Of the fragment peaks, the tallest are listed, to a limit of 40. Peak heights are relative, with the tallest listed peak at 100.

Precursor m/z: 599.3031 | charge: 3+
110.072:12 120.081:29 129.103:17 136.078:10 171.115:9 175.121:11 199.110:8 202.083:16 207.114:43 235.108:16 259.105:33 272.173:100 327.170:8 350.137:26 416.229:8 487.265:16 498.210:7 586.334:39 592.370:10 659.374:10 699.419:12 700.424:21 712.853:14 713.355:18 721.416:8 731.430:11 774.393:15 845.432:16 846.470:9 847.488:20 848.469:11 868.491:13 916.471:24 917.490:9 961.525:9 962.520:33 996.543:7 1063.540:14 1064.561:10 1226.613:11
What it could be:
#1 SNGIPTYFAADIAYHR	confident, 99%
Protein match: Arginine--tRNA ligase (argS, A0A8S0W6D8) | Residues: 313-328 | Measured neutral mass: 1794.887 Da | Order not shown by the fragments: S1-N2, P5-T6, I12-H15
Peaks accounted for: 259.11 (b(3)); 120.08 (imm. F); 916.47 (y(8)); 713.36 (y(12)(2+) 13C); 845.43 (y(7)); 202.08 (b(2)); 774.39 (y(6)); 1063.54 (y(9)); 712.85 (y(12)(2+)); 110.07 (imm. H); 1226.61 (y(10)); 175.12 (y(1)); 659.37 (y(5)); 136.08 (imm. Y)
Further peaks fit a co-eluting peptide: SFDFIVASGPR (2+), giving 235.11 (b(2)); 272.17 (y(2)); 350.14 (b(3)); 416.23 (y(4)); 487.27 (y(5)); 586.33 (y(6)); 699.42 (y(7))

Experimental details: Species: Acididesulfobacillus acetoxydans. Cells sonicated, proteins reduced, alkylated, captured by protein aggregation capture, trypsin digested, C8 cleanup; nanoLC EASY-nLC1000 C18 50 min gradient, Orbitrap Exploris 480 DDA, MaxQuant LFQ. Conditions of this sample: strain: DSM 29876; material: cells; medium: anoxic basal medium with glycerol and yeast extract; time: mid-exponential phase; treatment: nitrate as electron acceptor (20 mM nitrate). Digestion of the proteins employed trypsin. Spectra were acquired by HCD fragmentation; the instrument was Orbitrap Exploris 480.